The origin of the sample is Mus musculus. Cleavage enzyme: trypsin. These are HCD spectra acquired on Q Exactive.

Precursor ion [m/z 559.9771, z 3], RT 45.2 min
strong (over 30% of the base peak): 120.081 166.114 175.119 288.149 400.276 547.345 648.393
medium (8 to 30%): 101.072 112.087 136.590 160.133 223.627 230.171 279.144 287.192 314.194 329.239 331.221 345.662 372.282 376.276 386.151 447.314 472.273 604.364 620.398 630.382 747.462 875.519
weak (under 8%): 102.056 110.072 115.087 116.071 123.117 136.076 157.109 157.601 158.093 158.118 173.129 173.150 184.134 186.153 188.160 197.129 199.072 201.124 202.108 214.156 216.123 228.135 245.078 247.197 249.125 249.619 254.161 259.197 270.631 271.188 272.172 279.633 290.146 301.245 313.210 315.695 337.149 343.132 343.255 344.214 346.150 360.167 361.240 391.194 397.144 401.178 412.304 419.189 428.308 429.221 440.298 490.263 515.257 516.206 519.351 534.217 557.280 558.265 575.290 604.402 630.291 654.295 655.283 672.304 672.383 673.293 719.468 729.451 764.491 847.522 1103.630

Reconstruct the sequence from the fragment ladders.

The precursor at m/z 559.9771 with charge 3+ has a neutral mass of 1676.909 Da.

The y-ion series, read from the C-terminus, with a start of 19.018 (water plus a proton):
y1 175.119: +156.101 = R
y2 331.221: +156.102 = R
y4 575.290: +244.069 = tentatively D + E, or M(+15.99) + P, order unknown
Mass difference, last y ion to MH+: 1102.63 = a stretch that the mass alone does not identify

For the b series, read from the N-terminus and start from a proton (1.007):
b1 287.192: +286.185 = G with the terminal +229.16
b2 400.276: +113.084 = L/I
b3 547.345: +147.069 = F
b4 648.393: +101.048 = T
b5 747.462: +99.069 = V
b6 875.519: +128.057 = Q
b8 1103.630: +228.111 = tentatively D + L/I, or E + V, or M + P, order unknown

Sequence with mass gaps: [TMT6plex]-GLFTVQ[gap 228.111][gap 244.069]RR. I and L are not distinguished.

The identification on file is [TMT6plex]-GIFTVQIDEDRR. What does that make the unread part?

ID accounts for the 228.111 gap (calc. 228.111).
ED accounts for the 244.069 gap (calc. 244.070).
The peptide's calculated mass is 1676.905 Da.

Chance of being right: 99%
Assignments: 101.07 immonium Q | 102.06 immonium E | 112.09 immonium R-NH3 | 120.08 immonium F | 157.11 y1-H2O | 157.60 y2-NH3++ | 158.09 y1-NH3 | 166.11 y2++ | 173.13 internal-TV-CO | 175.12 y1 | 201.12 internal-TV | 223.63 y3++ | 228.14 internal-VQ | 230.17 intact tag | 245.08 internal-DE | 249.13 internal-FT | 259.20 a1 | 279.14 y4-H2O++ | 279.63 y4-NH3++ | 287.19 b1 | 288.15 y4++ | 313.21 y2-H2O | 314.19 y2-NH3 | 331.22 y2 | 337.15 y5-NH3++ | 345.66 y5++ | 372.28 a2 | 400.28 b2 | 401.18 internal-EDR | 429.22 y3-NH3 | 516.21 internal-DEDR | 519.35 a3 | 547.35 b3 | 557.28 y4-H2O | 558.27 y4-NH3 | 575.29 y4 | 620.40 a4 | 630.38 b4-H2O | 648.39 b4 | 672.30 y5-H2O | 673.29 y5-NH3 | 719.47 a5 | 729.45 b5-H2O | 747.46 b5 | 847.52 a6 | 875.52 b6 | 1103.63 b8